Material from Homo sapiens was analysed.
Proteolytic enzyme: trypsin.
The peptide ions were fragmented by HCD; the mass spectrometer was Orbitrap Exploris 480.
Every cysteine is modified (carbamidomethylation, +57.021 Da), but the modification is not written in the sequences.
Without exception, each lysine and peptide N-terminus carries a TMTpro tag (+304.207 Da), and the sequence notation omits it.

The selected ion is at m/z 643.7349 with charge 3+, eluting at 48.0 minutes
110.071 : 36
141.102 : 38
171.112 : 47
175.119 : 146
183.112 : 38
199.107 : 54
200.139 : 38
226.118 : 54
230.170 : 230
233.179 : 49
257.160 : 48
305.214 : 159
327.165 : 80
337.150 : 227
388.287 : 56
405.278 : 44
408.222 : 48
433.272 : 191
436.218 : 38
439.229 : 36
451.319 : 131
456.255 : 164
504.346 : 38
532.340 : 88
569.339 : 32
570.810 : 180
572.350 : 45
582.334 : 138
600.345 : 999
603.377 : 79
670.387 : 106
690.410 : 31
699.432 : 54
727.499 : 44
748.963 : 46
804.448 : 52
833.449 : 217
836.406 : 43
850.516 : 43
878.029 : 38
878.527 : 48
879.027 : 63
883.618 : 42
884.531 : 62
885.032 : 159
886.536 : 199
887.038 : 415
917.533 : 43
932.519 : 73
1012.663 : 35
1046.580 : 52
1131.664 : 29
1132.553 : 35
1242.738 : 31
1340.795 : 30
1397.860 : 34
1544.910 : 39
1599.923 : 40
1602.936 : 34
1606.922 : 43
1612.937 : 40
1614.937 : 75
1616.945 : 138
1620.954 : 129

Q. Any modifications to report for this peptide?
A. No, none.

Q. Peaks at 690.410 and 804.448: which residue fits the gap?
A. Gap: 114.038 | Match: asparagine (N) | Residue mass: 114.043

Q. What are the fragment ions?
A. [(451.32, "y1+ +K"), (883.62, "y2+ +K"), (1012.66, "y3+ +E"), (1397.86, "y7+"), (699.43, "y7++"), (748.96, "y8++ +V"), (433.27, "b1+ +Q"), (532.34, "b2+ +V"), (603.38, "b3+ +A"), (690.41, "b4+ +S"), (804.45, "b5+ +N"), (917.53, "b6+ +L"), (1046.58, "b7+ +E"), (405.28, "a1+"), (504.35, "a2+"), (305.21, "intact tag")]

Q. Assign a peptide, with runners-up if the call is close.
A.
1) QVASNLEKK: very high

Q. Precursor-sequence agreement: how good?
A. The calculated m/z equals 643.7365; accordingly, the error equals -2.5 ppm.

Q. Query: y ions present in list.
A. y1, y2, y3, y7 and y8.